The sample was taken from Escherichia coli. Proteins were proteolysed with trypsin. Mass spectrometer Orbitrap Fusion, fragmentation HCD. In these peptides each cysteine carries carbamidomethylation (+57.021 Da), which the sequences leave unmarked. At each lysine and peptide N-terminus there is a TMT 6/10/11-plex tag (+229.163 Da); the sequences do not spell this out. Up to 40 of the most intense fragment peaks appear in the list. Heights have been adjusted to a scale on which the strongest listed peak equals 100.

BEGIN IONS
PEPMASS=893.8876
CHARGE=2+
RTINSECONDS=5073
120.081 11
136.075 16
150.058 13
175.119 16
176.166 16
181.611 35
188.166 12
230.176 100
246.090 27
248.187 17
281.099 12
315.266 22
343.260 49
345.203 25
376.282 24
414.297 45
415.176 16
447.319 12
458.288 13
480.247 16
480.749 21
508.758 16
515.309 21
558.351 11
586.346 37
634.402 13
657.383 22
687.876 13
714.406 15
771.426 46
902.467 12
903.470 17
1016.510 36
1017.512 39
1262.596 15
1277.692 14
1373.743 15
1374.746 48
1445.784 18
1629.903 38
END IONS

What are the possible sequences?
* DLGAAGGMGGMGGMGGMM, 0.99

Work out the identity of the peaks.
150.058 y1; 281.099 y2; 345.203 b1; 458.288 b2; 515.309 b3; 558.351 a4; 586.346 b4; 657.383 b5; 714.406 b6; 771.426 b7; 902.467 b8; 1016.510 b10; 1017.512 b10 isotope